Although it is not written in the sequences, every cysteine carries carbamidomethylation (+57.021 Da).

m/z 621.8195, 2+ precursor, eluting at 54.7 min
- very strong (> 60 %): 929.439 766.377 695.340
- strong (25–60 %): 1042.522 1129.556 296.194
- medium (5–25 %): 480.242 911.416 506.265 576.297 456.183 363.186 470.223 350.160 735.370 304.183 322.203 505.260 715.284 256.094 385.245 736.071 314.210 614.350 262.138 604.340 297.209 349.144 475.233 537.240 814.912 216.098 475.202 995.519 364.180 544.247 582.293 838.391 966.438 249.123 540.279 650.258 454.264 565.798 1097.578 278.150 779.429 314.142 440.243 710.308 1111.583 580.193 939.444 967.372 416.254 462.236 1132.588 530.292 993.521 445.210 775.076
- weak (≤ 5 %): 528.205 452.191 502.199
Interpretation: LSIYANTAFDK (near certain)
Molecular formula: C57H87N13O18
Mass error: -3.8 ppm
Matched intensity: 58%
Bonds covered: 7 of 10
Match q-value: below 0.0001
Species: Flavobacterium johnsoniae
Order not fixed by the main ion series: N6-T7, A8-F9, D10-K11
Peak labels:
m/z 262.138: y2
m/z 480.242: y4
m/z 695.340: y6
m/z 766.377: y7
m/z 929.439: y8
m/z 1042.522: y9
m/z 1129.556: y10
m/z 314.210: b3
m/z 462.236: y4-H2O
m/z 911.416: y8-H2O
m/z 296.194: b3-H2O
m/z 530.292: b5-H2O
m/z 216.098: internal NT

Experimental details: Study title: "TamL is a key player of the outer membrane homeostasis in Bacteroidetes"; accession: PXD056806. The sample was taken from Flavobacterium johnsoniae. Recorded for this sample: medium: CYE medium. Digested with trypsin. The peptides were measured on timsTOF Pro.